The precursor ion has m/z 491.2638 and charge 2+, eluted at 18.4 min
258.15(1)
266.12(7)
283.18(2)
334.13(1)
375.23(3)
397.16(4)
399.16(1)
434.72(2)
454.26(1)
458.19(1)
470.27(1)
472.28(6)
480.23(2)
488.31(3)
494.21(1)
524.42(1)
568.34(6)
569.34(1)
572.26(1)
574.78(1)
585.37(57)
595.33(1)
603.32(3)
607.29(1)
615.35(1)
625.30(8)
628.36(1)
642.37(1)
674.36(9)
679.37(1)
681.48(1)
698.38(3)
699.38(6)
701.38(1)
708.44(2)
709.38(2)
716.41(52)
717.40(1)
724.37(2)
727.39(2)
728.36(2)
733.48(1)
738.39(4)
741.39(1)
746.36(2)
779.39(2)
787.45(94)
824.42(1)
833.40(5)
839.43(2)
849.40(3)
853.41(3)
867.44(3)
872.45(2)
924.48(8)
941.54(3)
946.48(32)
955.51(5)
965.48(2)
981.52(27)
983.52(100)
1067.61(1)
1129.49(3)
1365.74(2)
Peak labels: 375.23 [y3 +RSL], 488.31 [y4 +I], 585.37 [y5 +P], 716.41 [y6 +M], 787.45 [y7 +A], 924.48 [y8 +H], 266.12 [b3 +GHA], 397.16 [b4 +M], 494.21 [b5 +P], 607.29 [b6 +I], 568.34 [y5-17], 698.38 [y6-18], 699.38 [y6-17], 746.36 [b7-17], 833.40 [b8-17], 981.52 [parent], 569.34 [y5-17 M+1]
Sequence: GHAMPIRSL
How sure: very high
Modified residues: none; Chemical formula: C42H72N14O11S; Calculated monoisotopic mass: 980.5226 Da; Error: -9.7 ppm; Cleavages seen: 6 of 8; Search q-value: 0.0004; From protein: Superkiller complex protein 8 (SKIC8, Q9GZS3); Taxon: Homo sapiens; Precursor neutral mass: 980.513 Da; Order not shown by the fragments: R7-L9

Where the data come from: The analysed material came from Homo sapiens. Proteolytic digestion was not part of the sample preparation. Acquired on Bruker Daltonics timsTOF series.